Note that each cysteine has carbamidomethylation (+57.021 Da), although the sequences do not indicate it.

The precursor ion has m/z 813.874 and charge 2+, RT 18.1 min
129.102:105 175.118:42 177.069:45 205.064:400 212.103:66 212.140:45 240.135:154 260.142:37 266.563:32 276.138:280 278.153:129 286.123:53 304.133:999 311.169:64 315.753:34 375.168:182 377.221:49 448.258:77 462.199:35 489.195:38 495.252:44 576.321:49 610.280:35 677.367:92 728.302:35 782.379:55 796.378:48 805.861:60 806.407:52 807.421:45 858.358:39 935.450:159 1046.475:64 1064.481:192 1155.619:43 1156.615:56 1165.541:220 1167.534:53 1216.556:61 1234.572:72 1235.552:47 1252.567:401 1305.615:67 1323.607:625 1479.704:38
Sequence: M[Oxidation]GVASTEEETQAVMK
Conf.: secure, 99%
Modified residues: oxidation on M1; Formula: C65H111N17O27S2; Theoretical neutral mass: 1625.7277 Da; Explained intensity: 80%; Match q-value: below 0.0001; Observed mass: 1625.733 Da; Residues the ladder does not order: T6-E7, M14-K15
Matched peaks:
129.102 105 y1-H2O
175.118 42 ?
177.069 45 a2
205.064 400 b2
212.103 66 ?
212.140 45 ?
240.135 154 b3-CH4SO
260.142 37 y2-H2O
266.563 32 ?
276.138 280 a3
278.153 129 y2
286.123 53 b3-H2O
304.133 999 b3
311.169 64 b4-CH4SO
315.753 34 ?
375.168 182 b4
377.221 49 y3
448.258 77 y4
462.199 35 b5
489.195 38 ?
495.252 44 ?
576.321 49 y5
610.280 35 ?
677.367 92 y6
728.302 35 ?
782.379 55 ?
796.378 48 ?
805.861 60 ?
806.407 52 y7
807.421 45 ?
858.358 39 ?
935.450 159 y8
1046.475 64 y9-H2O
1064.481 192 ?
1155.619 43 ?
1156.615 56 ?
1165.541 220 y10
1167.534 53 ?
1216.556 61 ?
1234.572 72 y11-H2O
1235.552 47 y11-NH3
1252.567 401 y11
1305.615 67 ?
1323.607 625 y12
1479.704 38 y14

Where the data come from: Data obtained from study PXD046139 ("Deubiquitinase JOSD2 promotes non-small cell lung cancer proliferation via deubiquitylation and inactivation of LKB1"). The origin of the sample is Homo sapiens. Conditions of this sample: material: cell lysate affinity pull-down. Protein digestion was performed with trypsin. Instrument and fragmentation method: Q Exactive Plus, HCD.